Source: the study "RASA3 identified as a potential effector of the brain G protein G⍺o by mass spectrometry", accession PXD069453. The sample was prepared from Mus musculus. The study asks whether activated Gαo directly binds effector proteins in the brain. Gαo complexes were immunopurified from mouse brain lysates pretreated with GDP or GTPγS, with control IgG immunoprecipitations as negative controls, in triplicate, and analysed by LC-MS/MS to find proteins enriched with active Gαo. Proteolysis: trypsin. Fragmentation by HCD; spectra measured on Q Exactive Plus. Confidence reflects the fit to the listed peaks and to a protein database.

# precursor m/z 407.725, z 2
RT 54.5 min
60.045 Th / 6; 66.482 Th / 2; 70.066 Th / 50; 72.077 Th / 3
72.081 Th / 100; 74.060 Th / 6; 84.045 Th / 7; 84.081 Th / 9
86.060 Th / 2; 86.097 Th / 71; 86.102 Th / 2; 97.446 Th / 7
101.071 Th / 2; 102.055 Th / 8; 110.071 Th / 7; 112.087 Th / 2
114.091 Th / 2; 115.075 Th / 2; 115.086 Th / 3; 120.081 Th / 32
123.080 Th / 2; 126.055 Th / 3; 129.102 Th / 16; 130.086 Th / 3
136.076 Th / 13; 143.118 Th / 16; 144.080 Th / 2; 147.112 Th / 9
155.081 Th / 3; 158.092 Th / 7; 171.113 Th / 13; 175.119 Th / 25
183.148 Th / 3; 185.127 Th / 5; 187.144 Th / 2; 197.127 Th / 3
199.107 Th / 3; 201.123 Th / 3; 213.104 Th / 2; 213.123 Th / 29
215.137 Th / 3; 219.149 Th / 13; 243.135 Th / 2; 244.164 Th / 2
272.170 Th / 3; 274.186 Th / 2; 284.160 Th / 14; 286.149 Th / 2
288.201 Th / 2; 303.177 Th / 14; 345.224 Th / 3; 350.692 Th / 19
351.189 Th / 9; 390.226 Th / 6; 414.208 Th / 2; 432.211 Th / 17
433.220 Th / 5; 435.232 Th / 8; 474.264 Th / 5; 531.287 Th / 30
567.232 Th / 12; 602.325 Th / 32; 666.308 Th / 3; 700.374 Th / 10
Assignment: [+42.0106]-AVAVEGAR, 0.99
Calculated monoisotopic mass: 813.4345 Da | Matched intensity: 40% | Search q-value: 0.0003 | Source protein: Phosphomannomutase 1 (Pmm1, O35621) | Residues: 2-9 | Residues the ladder does not order: A1-V2, V4-E5, G6-A7
Matched peaks:
y1 +R 175.12
y3 +GA 303.18
y5 +VE 531.29
y6 +A 602.33
b2 +[+42.0106]-AV 213.12
b3 +A 284.16
y1-NH3 158.09
y3-NH3 286.15
y4-H2O 414.21
a1 86.06
a2 185.13
V immonium 72.08
E-H2O immonium 84.05
E immonium 102.06
R-NH3 immonium 112.09